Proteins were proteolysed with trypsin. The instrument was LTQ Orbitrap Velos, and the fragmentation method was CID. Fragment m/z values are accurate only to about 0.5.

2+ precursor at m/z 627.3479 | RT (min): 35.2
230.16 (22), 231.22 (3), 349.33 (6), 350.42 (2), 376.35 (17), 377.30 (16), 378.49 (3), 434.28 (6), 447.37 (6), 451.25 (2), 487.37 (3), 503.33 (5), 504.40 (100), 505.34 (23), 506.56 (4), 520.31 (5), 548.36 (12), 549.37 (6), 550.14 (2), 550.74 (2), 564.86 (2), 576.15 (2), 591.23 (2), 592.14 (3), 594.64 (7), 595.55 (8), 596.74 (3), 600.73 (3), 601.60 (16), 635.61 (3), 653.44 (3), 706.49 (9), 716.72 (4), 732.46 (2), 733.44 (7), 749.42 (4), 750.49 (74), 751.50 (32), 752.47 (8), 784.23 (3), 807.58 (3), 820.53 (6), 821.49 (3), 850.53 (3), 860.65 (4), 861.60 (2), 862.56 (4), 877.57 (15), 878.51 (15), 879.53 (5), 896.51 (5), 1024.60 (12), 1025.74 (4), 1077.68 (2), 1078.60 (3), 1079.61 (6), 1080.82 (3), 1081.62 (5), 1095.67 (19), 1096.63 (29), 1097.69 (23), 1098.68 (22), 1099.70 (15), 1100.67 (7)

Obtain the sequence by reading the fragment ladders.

The neutral mass of the precursor (m/z 627.3479, 2+) is 1252.681 Da.

y series | from C-terminus | start H2O + H+ (19.018):
y1 376.35: +357.33 = K(+229.16)
y2 447.37: +71.02 = A
y3 504.40: +57.03 = G
y5 706.49: +202.09 = perhaps A + M, or D + S, or T + T (order unknown)
y6 820.53: +114.04 = N
y7 877.57: +57.04 = G
Whole peptide (MH+) minus the last y ion: 376.12 = F with the terminal +229.16

b series from the N-terminal end, starting value H+ (1.007):
b1 377.30: +376.29 = F with the terminal +229.16
b2 434.28: +56.98 = G
b3 548.36: +114.08 = N
b5 750.49: +202.13 = perhaps A + M, or D + S, or T + T (order unknown)
b6 807.58: +57.09 = G
b7 878.51: +70.93 = A
Delta mass, final b ion to full peptide (MH+ minus water): 357.17 = K(+229.16)

So far the sequence reads (tmt)-FGN<202.13>GAK(tmt), with masses in place of the unread parts.

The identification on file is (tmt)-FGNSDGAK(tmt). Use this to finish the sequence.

- SD: calculated 202.059, observed 202.13
Peptide mass: 1252.682 Da (calculated).

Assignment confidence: 99%
Matched peaks:
y1	376.35
y2	447.37
y3	504.40
y5	706.49
y6	820.53
y7	877.57
b1	377.30
b2	434.28
b3	548.36
b5	750.49
b6	807.58
b7	878.51
y3-17	487.37
b5-18	732.46
b5-17	733.44
a1	349.33
a3	520.31
a7	850.53
b1+i	378.49
y3+i	505.34
b3+i	549.37
b5+i	751.50
y6+i	821.49
b7+i	879.53